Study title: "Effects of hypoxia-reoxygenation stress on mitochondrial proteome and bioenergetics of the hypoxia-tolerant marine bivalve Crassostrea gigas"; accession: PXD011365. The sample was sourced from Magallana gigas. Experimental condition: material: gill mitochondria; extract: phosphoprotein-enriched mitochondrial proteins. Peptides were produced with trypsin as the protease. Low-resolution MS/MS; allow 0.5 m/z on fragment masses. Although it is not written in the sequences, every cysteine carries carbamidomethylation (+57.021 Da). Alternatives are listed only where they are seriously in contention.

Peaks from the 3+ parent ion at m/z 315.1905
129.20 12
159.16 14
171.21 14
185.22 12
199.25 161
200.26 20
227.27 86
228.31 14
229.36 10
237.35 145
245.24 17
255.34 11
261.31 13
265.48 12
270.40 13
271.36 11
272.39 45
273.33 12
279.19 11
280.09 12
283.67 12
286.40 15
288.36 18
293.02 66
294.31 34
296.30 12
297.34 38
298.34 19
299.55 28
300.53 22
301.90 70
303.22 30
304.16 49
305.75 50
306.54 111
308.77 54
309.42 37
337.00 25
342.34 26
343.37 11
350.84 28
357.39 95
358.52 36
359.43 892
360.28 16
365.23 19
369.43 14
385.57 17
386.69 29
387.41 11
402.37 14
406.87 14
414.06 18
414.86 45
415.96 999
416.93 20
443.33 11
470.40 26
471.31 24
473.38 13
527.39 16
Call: IIDEGKLR (99%)
Chemical formula: C41H74N12O13
Calculated mass: 942.5498 Da
Intensity explained: 64%
Backbone bonds with an ion: 4 of 7
Protein: Novel STAND NTPase 3 domain-containing protein (CGI_10026128, K1QTJ2)
Residues whose order the peaks leave open: G5-R8
Matched peaks: 199.25 -> a2, 227.27 -> b2, 237.35 -> y4²⁺, 301.90 -> y5²⁺, 342.34 -> b3, 359.43 -> y6²⁺, 415.96 -> y7²⁺